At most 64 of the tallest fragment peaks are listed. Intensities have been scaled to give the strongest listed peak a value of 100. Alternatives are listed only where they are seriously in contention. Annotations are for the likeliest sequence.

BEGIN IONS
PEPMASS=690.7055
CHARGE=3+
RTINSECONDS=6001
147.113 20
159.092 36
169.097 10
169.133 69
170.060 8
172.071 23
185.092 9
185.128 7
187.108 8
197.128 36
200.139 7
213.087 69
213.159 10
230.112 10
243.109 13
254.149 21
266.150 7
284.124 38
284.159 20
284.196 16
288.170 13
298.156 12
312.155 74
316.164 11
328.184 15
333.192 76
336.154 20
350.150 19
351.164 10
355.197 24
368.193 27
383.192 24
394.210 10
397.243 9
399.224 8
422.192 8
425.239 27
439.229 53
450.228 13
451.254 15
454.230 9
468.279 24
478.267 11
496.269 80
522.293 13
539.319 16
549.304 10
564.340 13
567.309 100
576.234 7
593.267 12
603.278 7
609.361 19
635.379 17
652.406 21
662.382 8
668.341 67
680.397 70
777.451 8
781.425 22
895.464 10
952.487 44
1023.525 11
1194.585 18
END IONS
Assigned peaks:
- y1, 147.11
- y2, 333.19
- y5, 668.34
- y6, 781.43
- y7, 895.46
- y8, 952.49
- y9, 1023.53
- y11, 1194.59
- b2, 169.10
- b3, 284.12
- b4, 383.19
- b6, 567.31
- b7, 680.40
- b8, 777.45
- y2-NH3, 316.16
- y7-H2O^2, 439.23
- b5-H2O, 478.27
- b6-H2O, 549.30
- b7-H2O, 662.38
- a4, 355.20
- a6, 539.32
- a7, 652.41
- int. PV-CO, 169.13
- int. GN, 172.07
- int. PD-CO, 185.09
- int. LA, 185.13
- int. PV, 197.13
- int. PD, 213.09
- int. VL, 213.16
- int. GNA, 243.11
- int. PVG, 254.15
- int. VLA, 284.20
- int. PDV, 312.16
- int. DVL, 328.18
- int. TAY, 336.15
- int. YW, 350.15
- int. PVGN, 368.19
- int. DVLA, 399.22
- int. PDVL, 425.24
- int. PDVLAI, 609.36
- imm W, 159.09
Interpretation: APDVLAIPVGNAGNITAYWK, probability 99%
Modifications: none; Molecular formula: C96H148N24O27; Calculated mass: 2069.0946 Da; Precursor mass error: +0.0 ppm; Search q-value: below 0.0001; Source protein: Threonine synthase (thrC, A0A0B6AS10); Species: Priestia megaterium; Neutral mass: 2069.095 Da

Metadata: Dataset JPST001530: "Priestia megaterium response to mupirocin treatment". Sample source (organism): Priestia megaterium NBRC 15308 = ATCC 14581. The study examines the expression of two isoleucyl-tRNA synthetase genes (ileS1, constitutive; ileS2, stress-induced and conferring mupirocin resistance) in Priestia megaterium. Cells were grown under control conditions and with mupirocin, and their proteomes were analysed. Experimental condition: strain: NBRC 15308 (ATCC 14581). Digest: trypsin. The peptides were measured on Q Exactive.